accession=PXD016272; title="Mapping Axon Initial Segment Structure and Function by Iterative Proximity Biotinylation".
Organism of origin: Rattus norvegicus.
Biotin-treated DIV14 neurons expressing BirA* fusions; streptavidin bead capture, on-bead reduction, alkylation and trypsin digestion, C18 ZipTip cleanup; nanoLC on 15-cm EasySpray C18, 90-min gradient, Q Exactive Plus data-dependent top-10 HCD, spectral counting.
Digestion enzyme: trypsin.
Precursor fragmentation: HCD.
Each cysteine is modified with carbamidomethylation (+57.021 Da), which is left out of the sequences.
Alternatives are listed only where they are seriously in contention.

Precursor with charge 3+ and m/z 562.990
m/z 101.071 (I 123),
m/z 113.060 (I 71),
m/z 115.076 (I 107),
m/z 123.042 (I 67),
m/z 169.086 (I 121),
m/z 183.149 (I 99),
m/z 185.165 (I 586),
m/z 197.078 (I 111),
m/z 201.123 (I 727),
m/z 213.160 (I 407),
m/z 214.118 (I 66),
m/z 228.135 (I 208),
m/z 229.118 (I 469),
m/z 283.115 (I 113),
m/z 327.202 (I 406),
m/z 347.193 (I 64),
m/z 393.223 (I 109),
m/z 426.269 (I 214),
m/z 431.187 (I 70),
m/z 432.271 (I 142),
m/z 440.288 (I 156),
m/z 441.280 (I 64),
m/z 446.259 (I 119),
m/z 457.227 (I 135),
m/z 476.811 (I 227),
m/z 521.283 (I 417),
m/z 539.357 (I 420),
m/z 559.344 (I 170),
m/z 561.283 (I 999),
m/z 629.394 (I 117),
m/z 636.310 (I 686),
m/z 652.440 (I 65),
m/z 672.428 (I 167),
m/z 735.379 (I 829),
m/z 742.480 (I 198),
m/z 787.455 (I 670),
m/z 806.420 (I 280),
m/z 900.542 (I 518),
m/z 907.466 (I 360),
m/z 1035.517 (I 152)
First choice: IVLNVIQTAVDQFAR
Confidence: 99%
Intensity explained: 50% | Backbone bonds with an ion: 10 of 14 | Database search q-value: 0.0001 | Protein: A-kinase anchor protein 12 (Akap12, Q5QD51)
Peak labels: 101.071 Imm-Q, 185.165 a2, 213.160 b2, 214.118 int(NV), 228.135 int(LN), 327.202 int(VLN), 393.223 y3, 426.269 int(VLNV), 440.288 b4, 521.283 y4, 539.357 b5, 636.310 y5, 652.440 b6, 735.379 y6, 806.420 y7, 907.466 y8, 1035.517 y9